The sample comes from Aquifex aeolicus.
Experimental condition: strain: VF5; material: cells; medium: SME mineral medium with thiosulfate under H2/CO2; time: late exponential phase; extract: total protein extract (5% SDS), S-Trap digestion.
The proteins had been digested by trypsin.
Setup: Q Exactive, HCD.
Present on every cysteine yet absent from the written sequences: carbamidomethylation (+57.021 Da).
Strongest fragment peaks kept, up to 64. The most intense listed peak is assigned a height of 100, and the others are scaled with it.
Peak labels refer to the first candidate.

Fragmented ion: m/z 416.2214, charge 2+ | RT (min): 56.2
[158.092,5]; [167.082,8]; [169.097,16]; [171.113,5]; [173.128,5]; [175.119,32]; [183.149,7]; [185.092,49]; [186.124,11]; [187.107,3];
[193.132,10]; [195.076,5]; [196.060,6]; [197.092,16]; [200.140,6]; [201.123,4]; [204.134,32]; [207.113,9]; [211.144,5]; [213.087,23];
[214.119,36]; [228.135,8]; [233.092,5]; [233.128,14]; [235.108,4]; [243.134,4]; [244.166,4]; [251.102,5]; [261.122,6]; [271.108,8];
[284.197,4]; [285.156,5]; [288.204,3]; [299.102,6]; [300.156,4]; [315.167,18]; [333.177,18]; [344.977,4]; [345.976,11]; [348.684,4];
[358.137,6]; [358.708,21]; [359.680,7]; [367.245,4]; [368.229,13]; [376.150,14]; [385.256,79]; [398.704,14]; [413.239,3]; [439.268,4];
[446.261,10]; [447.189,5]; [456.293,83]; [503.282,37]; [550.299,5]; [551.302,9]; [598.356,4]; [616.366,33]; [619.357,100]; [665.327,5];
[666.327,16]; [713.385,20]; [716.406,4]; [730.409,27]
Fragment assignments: 175.12 = y1, 288.20 = y2, 385.26 = y3, 456.29 = y4, 619.36 = y5, 716.41 = y6, 358.71 = y6²⁺, 213.09 = b2, 376.15 = b3, 447.19 = b4, 158.09 = y1-NH3, 367.25 = y3-H2O, 368.23 = y3-NH3, 439.27 = y4-NH3, 195.08 = b2-H2O, 358.14 = b3-H2O, 185.09 = a2, 169.10 = internal AP, 183.15 = internal PI-CO, 207.11 = internal YA-CO, 211.14 = internal PI, 233.13 = internal PY-CO, 235.11 = internal YA, 261.12 = internal PY
Peptide matches:
#1 DPYAPIR, probability 99%
Modifications: none | Molecular formula: C38H58N10O11 | Theoretical neutral mass: 830.4287 Da | Mass error: -0.5 ppm | Backbone bonds with an ion: 6 of 6 | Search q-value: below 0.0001 | From protein: Polyamine aminopropyltransferase 1 (speE1, O66473) | Species: Aquifex aeolicus | Measured neutral mass: 830.428 Da | Stretches of unproven order: none
Further peaks fit a co-eluting peptide: VNLGLEGK (2+), giving 204.13 = y2, 214.12 = b2, 333.18 = y3, 446.26 = y4, 503.28 = y5, 616.37 = y6, 730.41 = y7